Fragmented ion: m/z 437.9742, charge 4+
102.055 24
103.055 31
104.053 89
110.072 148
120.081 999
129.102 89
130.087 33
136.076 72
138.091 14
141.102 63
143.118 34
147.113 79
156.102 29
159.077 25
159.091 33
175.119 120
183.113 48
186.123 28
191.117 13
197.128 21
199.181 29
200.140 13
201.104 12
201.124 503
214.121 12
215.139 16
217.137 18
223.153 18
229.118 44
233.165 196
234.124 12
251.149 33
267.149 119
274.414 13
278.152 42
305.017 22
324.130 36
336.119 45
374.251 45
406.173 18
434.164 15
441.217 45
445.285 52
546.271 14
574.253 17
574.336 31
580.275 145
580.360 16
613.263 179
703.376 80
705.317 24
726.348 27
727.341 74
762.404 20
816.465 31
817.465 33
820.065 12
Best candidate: DLDAHLHMLEEAAKR (99%)
Modified residues: none; Monoisotopic mass: 1747.8676 Da; Matched intensity: 30%; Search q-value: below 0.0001; From protein: Threonine--tRNA ligase 2 (thrZ, P18256); Position in protein: 230-244; Measured neutral mass: 1747.868 Da
Assigned peaks: 175.119: y1, 374.251: y3, 445.285: y4, 574.336: y5, 703.376: y6, 816.465: y7, 229.118: b2, 201.124: a2, 324.130: internal-DAH, 102.055: imm. E, 104.053: imm. M, 110.072: imm. H

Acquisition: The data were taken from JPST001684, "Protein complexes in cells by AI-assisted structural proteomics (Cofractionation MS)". The sample was taken from Bacillus subtilis subsp. subtilis str. 168. The protease used was trypsin. Run on Q Exactive.